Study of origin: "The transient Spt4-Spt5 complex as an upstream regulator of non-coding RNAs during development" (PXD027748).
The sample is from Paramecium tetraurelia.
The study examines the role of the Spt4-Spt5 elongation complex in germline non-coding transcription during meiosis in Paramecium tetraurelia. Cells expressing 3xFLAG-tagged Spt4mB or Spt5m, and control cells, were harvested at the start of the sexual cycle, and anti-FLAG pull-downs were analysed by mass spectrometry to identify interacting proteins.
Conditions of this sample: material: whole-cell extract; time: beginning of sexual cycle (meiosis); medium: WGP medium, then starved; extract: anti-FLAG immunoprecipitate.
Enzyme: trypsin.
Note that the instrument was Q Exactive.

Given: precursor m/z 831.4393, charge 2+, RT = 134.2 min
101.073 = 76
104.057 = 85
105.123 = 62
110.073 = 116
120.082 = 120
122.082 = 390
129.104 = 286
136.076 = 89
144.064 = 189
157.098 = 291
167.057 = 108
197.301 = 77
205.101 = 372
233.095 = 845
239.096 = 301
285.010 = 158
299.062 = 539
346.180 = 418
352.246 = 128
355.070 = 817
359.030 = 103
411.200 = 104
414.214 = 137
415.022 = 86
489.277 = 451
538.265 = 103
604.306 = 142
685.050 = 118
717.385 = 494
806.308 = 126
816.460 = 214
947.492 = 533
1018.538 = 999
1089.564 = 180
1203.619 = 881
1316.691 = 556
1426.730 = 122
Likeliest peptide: TMILNAAMVLDSLGGR
Assignment confidence: very high, 99%
Alternatives: n/a
Backbone bonds with an ion: 10 of 15
Observed mass: 1660.864 Da
Order taken from the database: T1-M2, S12-R16
Ion assignments: 489.28 is y5, 604.31 is y6, 717.39 is y7, 816.46 is y8, 947.49 is y9, 1018.54 is y10, 1089.56 is y11, 1203.62 is y12, 1316.69 is y13, 233.10 is b2, 346.18 is b3, 205.10 is a2